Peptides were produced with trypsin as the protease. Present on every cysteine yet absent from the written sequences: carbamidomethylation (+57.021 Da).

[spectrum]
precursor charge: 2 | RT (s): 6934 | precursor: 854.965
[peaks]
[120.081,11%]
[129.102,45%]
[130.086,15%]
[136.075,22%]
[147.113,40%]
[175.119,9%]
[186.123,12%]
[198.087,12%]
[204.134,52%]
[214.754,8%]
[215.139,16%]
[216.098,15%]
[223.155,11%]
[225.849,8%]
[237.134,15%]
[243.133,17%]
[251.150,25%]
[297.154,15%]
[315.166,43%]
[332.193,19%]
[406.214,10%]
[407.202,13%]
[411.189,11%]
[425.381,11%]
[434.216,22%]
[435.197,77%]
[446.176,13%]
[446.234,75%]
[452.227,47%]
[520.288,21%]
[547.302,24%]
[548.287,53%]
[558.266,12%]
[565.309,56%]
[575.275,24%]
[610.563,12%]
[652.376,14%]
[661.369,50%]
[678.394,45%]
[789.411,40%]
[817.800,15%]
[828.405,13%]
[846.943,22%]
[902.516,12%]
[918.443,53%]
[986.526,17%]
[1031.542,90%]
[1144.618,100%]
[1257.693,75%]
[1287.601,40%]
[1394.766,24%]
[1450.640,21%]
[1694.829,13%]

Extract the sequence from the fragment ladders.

Precursor (2+) at m/z 854.965: neutral mass 1707.915 Da.

y series, C-terminal end first, starting from the mass of water plus a proton (19.018):
y1 147.113: +128.095 = K
y2 204.134: +57.021 = G
y3 332.193: +128.059 = Q
y4 446.234: +114.041 = N
y5 575.275: +129.041 = E
y7 789.411: +214.136 = a gap that fits L/I + T (order open)
y8 918.443: +129.032 = E
y9 1031.542: +113.099 = L/I
y10 1144.618: +113.076 = L/I
y11 1257.693: +113.075 = L/I
y12 1394.766: +137.073 = H
What is left from the last y ion to MH+: 314.16 = a gap that fits K + W, or Q + W (order open)

Here is the b series, read from the N-terminus and starting from a proton (1.007):
b2 216.098: +215.091 = a gap that fits N + T, or Q + S (order open)
b3 315.166: +99.068 = V
b4 452.227: +137.061 = H
b5 565.309: +113.082 = L/I
b6 678.394: +113.085 = L/I

Together the steps give {215.091}VHLLLE{214.136}ENQGK, with each open stretch written as its mass. Each L may be isoleucine.

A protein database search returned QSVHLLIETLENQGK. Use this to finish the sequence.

QS weighs 215.091, for the gap of 215.091.
TL weighs 214.132, for the gap of 214.136.
Total: 1707.916 Da calculated, 1707.915 Da from the precursor.

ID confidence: secure
Fragment ions:
- y1-H2O, 129.10
- y1-NH3, 130.09
- y1, 147.11
- y2-H2O, 186.12
- b2-H2O, 198.09
- y2, 204.13
- internal-TL, 215.14
- b2, 216.10
- internal-HL-CO, 223.16
- internal-VH, 237.13
- internal-IE, 243.13
- internal-HL, 251.15
- b3-H2O, 297.15
- b3, 315.17
- y3, 332.19
- b4-H2O, 434.22
- b4-NH3, 435.20
- y4, 446.23
- b4, 452.23
- b5-H2O, 547.30
- b5-NH3, 548.29
- b5, 565.31
- y5, 575.28
- b6-NH3, 661.37
- b6, 678.39
- y7, 789.41
- b8-H2O, 902.52
- y8, 918.44
- y9, 1031.54
- y10, 1144.62
- y11, 1257.69
- y12, 1394.77